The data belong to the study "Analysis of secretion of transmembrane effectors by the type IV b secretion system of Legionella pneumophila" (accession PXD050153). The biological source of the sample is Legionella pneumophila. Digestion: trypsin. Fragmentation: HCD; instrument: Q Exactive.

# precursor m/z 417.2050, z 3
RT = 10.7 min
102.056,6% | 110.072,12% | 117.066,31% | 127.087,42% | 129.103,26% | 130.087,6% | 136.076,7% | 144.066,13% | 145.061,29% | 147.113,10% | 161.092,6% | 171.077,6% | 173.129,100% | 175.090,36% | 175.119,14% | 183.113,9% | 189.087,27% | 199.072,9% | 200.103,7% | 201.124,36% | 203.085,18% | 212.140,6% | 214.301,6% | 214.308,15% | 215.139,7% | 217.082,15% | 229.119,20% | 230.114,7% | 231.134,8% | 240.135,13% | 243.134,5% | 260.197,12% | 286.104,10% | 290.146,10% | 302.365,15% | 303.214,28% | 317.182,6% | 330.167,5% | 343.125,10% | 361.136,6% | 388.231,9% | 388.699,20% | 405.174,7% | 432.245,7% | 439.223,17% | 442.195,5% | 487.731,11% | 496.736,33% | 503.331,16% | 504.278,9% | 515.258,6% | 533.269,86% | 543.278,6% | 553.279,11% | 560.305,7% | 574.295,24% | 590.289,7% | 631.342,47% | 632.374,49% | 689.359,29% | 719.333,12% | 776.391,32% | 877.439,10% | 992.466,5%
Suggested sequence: GSLDTSGVN[Deamidated]DRK
P(correct): 95%
Modified residues: deamidation on N9 | Calculated mass: 1248.5946 Da | Bond coverage: 8 of 11 | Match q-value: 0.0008 | Taxon: Legionella pneumophila
Peak annotations:
ion	m/z
y(1)	147.113
y(2)	303.214
y(4)	533.269
y(6)	689.359
y(7)	776.391
y(7)++	388.699
y(8)	877.439
y(8)++	439.223
y(9)	992.466
y(9)++	496.736
y(10)++	553.279
b(2)	145.061
y(1)-H2O	129.103
y(1)-NH3	130.087
y(4)-H2O	515.258
y(9)-H2O++	487.731
b(3)-H2O	240.135
a(2)	117.066
int LDT	330.167
int DTSG	361.136